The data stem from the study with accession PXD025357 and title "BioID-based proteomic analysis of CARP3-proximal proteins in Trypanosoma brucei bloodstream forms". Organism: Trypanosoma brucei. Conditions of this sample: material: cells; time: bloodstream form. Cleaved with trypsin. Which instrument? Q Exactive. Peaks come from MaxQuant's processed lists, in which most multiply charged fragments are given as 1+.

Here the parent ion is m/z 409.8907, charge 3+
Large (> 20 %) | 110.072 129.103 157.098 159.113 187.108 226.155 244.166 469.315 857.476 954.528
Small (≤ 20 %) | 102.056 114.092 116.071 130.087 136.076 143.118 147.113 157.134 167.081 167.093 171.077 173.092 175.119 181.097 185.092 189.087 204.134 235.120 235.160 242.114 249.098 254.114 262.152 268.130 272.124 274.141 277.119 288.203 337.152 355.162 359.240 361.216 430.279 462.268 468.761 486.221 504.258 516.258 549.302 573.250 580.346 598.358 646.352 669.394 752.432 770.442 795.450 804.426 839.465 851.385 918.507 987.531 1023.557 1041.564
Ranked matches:
1. SVSPSTAEPKPK, 99%
PTMs: none
Calculated monoisotopic mass: 1226.6507 Da
Precursor mass error: -0.3 ppm
Explained intensity: 78%
Bonds covered: 9 of 11
From protein: Present in the outer mitochondrial membrane proteome 10 (Tb11.01.4740, Q382L8)
Position in protein: 391-402
Organism: Trypanosoma brucei
Measured neutral mass: 1226.650 Da
Peak assignments: immonium E 102.06; y1-H2O 129.10; y1-NH3 130.09; y1 147.11; SP-CO internal 157.10; a2 159.11; SP-H2O internal 167.08; ST-H2O internal 171.08; TA internal 173.09; SP internal 185.09; b2 187.11; ST internal 189.09; y2-H2O 226.16; y4(2+) 235.16; y2 244.17; SPS-H2O internal 254.11; SPS internal 272.12; b3 274.14; y9-H2O(2+) 468.76; y4 469.32; PSTAE internal 486.22; y5-H2O 580.35; y5 598.36; y6 669.39; y7-H2O 752.43; y7 770.44; y8-H2O 839.47; y8 857.48; y9 954.53; y10-H2O 1023.56; y10 1041.56